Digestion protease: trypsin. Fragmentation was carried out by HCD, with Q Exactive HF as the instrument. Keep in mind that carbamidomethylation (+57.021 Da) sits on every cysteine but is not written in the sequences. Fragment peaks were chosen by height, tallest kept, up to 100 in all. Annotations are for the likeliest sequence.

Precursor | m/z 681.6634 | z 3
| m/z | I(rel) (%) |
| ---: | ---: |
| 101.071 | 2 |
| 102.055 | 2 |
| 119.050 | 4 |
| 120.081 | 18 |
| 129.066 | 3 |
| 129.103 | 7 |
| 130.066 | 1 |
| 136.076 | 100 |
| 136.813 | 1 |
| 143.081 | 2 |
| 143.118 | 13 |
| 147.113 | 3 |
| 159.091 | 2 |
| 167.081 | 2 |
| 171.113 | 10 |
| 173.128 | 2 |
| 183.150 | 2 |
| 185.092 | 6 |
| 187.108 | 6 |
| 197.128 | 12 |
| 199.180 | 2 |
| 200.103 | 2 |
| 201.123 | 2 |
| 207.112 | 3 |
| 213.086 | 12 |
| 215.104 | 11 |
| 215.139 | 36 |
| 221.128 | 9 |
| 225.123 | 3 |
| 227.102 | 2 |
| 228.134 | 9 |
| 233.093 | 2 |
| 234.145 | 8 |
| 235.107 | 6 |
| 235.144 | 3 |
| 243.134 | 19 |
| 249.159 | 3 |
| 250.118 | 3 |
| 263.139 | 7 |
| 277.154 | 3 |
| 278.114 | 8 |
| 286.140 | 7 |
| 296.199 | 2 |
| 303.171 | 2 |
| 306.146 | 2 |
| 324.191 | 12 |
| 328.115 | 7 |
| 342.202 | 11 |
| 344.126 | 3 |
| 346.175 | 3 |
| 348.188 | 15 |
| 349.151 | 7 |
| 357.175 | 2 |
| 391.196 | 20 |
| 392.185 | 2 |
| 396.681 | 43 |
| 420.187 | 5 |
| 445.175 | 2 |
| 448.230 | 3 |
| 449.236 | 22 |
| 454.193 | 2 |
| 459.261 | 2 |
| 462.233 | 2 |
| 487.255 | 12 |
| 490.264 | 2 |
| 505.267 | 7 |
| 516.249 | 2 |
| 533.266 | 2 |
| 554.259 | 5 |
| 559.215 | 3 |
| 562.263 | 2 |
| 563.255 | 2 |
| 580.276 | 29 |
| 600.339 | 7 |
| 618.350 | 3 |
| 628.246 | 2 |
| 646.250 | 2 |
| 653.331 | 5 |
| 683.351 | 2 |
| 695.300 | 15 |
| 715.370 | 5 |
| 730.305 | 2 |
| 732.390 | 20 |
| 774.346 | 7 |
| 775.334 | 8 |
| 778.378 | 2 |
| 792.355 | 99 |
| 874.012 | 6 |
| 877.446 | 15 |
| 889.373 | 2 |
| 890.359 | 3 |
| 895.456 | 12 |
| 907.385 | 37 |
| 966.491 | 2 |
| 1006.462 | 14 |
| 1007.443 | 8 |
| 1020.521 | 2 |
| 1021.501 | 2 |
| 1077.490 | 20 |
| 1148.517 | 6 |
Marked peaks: none made
Candidate: no reliable match
Measured neutral mass: 2041.968 Da